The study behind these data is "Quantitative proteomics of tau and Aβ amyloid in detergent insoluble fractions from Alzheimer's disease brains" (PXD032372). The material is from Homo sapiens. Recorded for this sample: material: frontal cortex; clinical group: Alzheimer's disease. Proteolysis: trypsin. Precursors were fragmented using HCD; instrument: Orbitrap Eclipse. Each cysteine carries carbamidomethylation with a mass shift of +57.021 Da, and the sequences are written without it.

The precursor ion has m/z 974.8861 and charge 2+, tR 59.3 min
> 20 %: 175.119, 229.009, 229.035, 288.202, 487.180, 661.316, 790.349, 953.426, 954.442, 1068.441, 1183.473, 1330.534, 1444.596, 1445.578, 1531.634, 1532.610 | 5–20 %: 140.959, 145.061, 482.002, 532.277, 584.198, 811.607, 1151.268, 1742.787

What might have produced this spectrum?
1. GSGDTSNFDDYEEEDIR: confident

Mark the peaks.
| m/z | ion |
|---|---|
| 145.061 | b2 |
| 175.119 | y1 |
| 288.202 | y2 |
| 487.180 | b6-H2O |
| 532.277 | y4 |
| 661.316 | y5 |
| 790.349 | y6 |
| 953.426 | y7 |
| 1068.441 | y8 |
| 1183.473 | y9 |
| 1330.534 | y10 |
| 1444.596 | y11 |
| 1531.634 | y12 |

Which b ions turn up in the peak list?
b2.

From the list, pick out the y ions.
y1, y2, y4, y5, y6, y7, y8, y9, y10, y11 and y12.

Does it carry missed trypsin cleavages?
None present.

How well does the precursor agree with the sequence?
We calculate m/z 974.8876, so the error is -1.5 ppm.